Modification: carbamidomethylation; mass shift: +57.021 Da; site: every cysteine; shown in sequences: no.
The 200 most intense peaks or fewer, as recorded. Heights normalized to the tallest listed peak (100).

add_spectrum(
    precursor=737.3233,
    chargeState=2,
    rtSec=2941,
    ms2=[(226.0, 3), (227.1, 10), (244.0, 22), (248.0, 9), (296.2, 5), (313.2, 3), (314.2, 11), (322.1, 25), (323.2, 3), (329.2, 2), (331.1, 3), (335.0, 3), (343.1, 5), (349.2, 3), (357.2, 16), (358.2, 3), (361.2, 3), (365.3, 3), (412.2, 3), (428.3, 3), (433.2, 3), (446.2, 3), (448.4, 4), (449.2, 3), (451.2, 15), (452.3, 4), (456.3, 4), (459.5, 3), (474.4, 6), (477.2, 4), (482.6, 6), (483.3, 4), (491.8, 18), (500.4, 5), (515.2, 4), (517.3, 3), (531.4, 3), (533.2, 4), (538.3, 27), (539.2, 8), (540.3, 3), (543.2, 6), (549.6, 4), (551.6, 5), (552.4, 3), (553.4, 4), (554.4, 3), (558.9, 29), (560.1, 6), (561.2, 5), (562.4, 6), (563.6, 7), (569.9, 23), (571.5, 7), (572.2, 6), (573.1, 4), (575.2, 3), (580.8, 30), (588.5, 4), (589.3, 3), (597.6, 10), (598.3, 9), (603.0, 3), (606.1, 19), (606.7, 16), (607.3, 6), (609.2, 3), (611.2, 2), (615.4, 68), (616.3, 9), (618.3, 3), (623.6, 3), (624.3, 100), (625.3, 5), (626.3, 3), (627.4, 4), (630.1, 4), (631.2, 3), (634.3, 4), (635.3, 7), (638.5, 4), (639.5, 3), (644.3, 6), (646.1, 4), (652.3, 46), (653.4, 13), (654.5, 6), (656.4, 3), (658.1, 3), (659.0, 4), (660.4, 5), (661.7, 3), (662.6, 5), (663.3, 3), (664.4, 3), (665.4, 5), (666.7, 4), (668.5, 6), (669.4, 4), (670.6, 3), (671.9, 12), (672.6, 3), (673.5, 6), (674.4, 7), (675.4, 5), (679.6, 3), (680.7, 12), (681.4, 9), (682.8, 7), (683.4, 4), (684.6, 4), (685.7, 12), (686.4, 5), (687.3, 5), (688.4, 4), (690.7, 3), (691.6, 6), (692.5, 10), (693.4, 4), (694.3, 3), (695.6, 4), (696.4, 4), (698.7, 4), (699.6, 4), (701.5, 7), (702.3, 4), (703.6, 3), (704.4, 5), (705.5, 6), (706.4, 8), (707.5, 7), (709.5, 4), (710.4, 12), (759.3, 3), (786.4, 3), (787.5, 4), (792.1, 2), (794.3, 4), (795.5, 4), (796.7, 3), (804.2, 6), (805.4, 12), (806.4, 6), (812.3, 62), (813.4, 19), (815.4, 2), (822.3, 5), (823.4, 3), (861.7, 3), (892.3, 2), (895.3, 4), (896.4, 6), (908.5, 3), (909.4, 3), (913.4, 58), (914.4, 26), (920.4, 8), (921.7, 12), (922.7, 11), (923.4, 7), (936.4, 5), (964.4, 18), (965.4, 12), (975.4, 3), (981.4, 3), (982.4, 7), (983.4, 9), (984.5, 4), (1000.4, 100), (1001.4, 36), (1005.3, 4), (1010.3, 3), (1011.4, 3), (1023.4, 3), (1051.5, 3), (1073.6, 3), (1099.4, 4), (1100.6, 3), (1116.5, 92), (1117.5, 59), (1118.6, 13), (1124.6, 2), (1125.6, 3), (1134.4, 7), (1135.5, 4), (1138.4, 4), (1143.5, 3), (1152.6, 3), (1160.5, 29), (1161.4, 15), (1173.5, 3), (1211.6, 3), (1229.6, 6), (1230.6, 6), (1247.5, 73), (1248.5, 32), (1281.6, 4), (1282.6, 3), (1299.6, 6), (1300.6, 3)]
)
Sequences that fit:
#1 LLSCSTCNSEFR (prob. 99%)
Modified residues: only the fixed ones; Formula: C59H96N18O22S2; Bond coverage: 11 of 11; Protein's organism: Mesomycoplasma hyopneumoniae; Precursor neutral mass: 1472.632 Da; Specificity: one end was not made by the enzyme; Residues the ladder does not order: none
Ion assignments: 227.1 (b2) | 296.2 (b3-H2O) | 314.2 (b3) | 322.1 (y2) | 433.2 (y3-H2O) | 446.2 (a4) | 451.2 (y3) | 452.3 (y3 iso1) | 456.3 (b4-H2O) | 491.8 (y8-H2O^2) | 533.2 (a5) | 538.3 (y4) | 539.2 (y4 iso1) | 543.2 (b5-H2O) | 580.8 (y9^2) | 615.4 (y10-H2O^2) | 624.3 (y10^2) | 644.3 (b6-H2O) | 652.3 (y5) | 653.4 (y5 iso1) | 680.7 (y11^2) | 812.3 (y6) | 813.4 (y6 iso1) | 822.3 (b7) | 823.4 (b7 iso1) | 895.3 (y7-H2O) | 913.4 (y7) | 914.4 (y7 iso1) | 936.4 (b8) | 982.4 (y8-H2O) | 983.4 (y8-NH3) | 984.5 (y8-NH3 iso1) | 1000.4 (y8) | 1001.4 (y8 iso1) | 1023.4 (b9) | 1160.5 (y9) | 1161.4 (y9 iso1) | 1247.5 (y10) | 1248.5 (y10 iso1) | 1281.6 (b11-H2O) | 1299.6 (b11) | 1300.6 (b11 iso1)

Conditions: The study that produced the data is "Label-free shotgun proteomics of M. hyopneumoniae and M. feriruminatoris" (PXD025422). The study's record names Mesomycoplasma hyopneumoniae 232 and Mycoplasma feriruminatoris. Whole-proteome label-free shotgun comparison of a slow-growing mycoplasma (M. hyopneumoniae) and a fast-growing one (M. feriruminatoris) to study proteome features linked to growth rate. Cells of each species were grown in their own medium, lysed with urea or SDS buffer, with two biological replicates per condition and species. Experimental condition: strain: 232; material: cells; medium: Hayflick medium without glucose with 0.5% sodium pyruvate; time: 48 h growth. Enzyme: trypsin. MS2 spectra: CID, acquired on LTQ Orbitrap Velos. Fragment masses are of low resolution, good to about 0.5 m/z.